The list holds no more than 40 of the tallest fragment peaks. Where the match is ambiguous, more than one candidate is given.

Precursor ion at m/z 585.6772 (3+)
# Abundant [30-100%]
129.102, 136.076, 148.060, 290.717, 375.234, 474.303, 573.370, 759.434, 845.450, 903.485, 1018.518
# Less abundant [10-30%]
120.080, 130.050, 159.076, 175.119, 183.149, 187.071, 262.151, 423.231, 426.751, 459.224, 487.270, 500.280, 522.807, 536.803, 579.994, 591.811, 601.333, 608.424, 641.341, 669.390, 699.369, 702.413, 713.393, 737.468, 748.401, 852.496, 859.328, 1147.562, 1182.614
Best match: KISKPDLKPFTPEVR (99%)
PTMs: none
Theoretical neutral mass: 1754.0091 Da
Precursor error: +0.4 ppm
Matched intensity: 20%
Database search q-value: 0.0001
Species: Homo sapiens
What each peak is:
ion	m/z
y1+	175.12
y4+	500.28
y5+	601.33
y6+	748.40
y7+	845.45
y7++	423.23
y8++	487.27
b6+	669.39
y11-NH3++	641.34
prec-NH3+++	579.99
immonium F	120.08
Apparently also in the isolation window: KRIPIEDGSGEVVLSR [z=3] - y2+ 262.15, y3+ 375.23, y4+ 474.30, y5+ 573.37, b5+ 608.42, y6+ 702.41, b6+ 737.47, y7+ 759.43, b7+ 852.50, y9+ 903.49, y10+ 1018.52, y11+ 1147.56, b11+ 1182.61

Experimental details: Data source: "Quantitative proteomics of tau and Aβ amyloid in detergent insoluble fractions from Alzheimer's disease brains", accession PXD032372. Source species: Homo sapiens. Sample details: material: frontal cortex; clinical group: Alzheimer's disease. The protease here was Lys-N. MS instrument: Orbitrap Eclipse | fragmentation: HCD.